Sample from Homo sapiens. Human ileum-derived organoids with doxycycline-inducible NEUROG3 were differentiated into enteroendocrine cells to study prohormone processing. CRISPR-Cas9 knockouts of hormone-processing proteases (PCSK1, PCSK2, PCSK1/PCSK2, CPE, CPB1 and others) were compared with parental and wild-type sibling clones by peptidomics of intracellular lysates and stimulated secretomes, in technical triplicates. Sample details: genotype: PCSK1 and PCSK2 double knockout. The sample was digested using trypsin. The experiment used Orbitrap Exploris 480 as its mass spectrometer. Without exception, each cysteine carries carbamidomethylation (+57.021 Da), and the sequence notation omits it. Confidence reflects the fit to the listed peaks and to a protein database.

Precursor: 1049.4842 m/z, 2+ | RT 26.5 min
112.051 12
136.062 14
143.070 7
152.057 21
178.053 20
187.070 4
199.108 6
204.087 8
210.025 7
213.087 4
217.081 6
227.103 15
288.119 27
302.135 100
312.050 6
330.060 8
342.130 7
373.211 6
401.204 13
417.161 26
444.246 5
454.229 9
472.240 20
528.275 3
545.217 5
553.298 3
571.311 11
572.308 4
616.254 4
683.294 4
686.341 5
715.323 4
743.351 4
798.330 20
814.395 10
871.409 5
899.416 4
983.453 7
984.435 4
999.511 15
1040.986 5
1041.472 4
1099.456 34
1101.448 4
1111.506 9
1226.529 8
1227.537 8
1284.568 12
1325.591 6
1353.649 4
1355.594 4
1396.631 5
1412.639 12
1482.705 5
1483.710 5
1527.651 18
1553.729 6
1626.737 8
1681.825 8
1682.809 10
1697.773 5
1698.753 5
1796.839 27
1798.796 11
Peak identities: y3 +PEG (302.135), y4 +D (417.161), y5 +Q (545.217), y6 +A (616.254), y11 (1099.456), y12 +K (1227.537), y13 +G (1284.568), y14 +A (1355.594), y15 +G (1412.639), y16 +D (1527.651), y17 +V (1626.737), y18 +A (1697.773), b2 +SE (217.081), b3 +A (288.119), b4 +L (401.204), b5 +A (472.240), b6 +V (571.311), b7 +D (686.341), b8 +G (743.351), b9 +A (814.395), b10 +G (871.409), b11 +K (999.511), b15 (1353.649), b16 +E (1482.705), b17 +A (1553.729), b18 +Q (1681.825), b19 +D (1796.839), y2-H2O (187.070), b5-H2O (454.229), b6-H2O (553.298), a4 (373.211), a5 (444.246), p-NH3(2+) (1040.986), internal PE-CO (199.108), internal DP (213.087), internal PE (227.103), internal DPE (342.130), b16 13C (1483.710)
ID: SEALAVDGAGKPGAEEAQDPEG
Chance of being right: 99%
Modified residues: none; Precursor mass error: +1.9 ppm; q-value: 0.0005; Protein match: Chromogranin-A (CHGA, P10645); Neutral mass: 2096.954 Da; Specificity: one end was not made by the enzyme; Order taken from the database: S1-E2, P12-E15, P20-G22